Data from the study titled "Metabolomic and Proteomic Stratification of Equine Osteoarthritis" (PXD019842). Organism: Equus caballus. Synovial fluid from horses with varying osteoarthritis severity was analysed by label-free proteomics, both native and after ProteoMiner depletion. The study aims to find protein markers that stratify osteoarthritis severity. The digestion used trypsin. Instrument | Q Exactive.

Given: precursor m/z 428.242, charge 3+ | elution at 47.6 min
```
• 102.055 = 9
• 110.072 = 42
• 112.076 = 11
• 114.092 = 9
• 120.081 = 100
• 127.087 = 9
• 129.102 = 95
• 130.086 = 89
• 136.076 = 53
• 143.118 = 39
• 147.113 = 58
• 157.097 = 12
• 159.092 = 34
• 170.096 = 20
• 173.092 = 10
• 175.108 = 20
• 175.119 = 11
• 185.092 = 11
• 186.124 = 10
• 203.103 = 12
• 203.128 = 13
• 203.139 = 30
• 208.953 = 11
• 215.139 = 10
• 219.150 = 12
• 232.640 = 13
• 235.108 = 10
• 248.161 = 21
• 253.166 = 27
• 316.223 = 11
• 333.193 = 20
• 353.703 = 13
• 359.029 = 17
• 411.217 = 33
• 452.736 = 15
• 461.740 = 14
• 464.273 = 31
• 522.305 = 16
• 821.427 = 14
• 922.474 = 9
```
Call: LRH(cam)LEDTLTK (70%)
Explained peaks: immonium E at 102.055, immonium H at 110.072, b2-NH3²⁺ at 127.087, y1-H2O at 129.102, y1-NH3 at 130.086, y1 at 147.113, b3²⁺ at 232.640, y2 at 248.161, b2-NH3 at 253.166, b5²⁺ at 353.703, b6²⁺ at 411.217, b7-H2O²⁺ at 452.736, b7²⁺ at 461.740, b3 at 464.273, b6 at 821.427, b7 at 922.474